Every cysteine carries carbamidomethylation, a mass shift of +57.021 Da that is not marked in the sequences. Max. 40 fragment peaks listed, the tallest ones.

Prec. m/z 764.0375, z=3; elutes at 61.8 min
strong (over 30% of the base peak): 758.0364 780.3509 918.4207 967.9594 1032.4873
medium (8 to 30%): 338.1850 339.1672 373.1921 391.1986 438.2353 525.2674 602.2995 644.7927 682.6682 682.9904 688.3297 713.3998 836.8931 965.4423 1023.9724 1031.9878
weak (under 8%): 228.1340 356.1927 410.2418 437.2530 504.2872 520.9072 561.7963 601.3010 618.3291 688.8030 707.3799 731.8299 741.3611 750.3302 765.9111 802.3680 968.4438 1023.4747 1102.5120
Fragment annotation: 525.27: y5, 688.33: y6 +Y, 802.37: y7 +N, 965.44: y8 +Y, 644.79: y10²⁺ +HW, 731.83: y12²⁺ +SS, 780.35: y13²⁺ +P, 836.89: y14²⁺ +I, 918.42: y15²⁺ +Y, 967.96: y16²⁺ +V, 1031.99: y17²⁺ +Q, 228.13: b2 +QV, 356.19: b3 +Q, 618.33: b5 +VY, 1023.47: y17-NH3²⁺, 338.19: b3-H2O, 339.17: b3-NH3, 437.25: b4-H2O, 438.24: b4-NH3, 601.30: b5-NH3, 713.40: b6-H2O, 758.04: prec-H2O³⁺, 391.20: internal-QVY, 1032.49: y17²⁺ isotope
Assignment: QVQVYIPSSHWYNYYSGAK [very high, 99%]
Modifications: none
Elemental formula: C108H148N26O30
Matched intensity: 81%
Protein match: Maltase (D4NWE4)
Residues: 749-767
Order not shown by the fragments: Q1-V2, H10-W11, Y15-K19

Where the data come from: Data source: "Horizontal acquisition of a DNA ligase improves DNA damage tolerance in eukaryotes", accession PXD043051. The specimen is from Adineta vaga. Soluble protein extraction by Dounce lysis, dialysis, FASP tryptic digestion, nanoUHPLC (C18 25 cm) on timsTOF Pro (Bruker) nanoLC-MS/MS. Experimental condition: material: whole animal soluble protein extract. The peptides result from digestion with trypsin. Spectra were acquired on timsTOF Pro.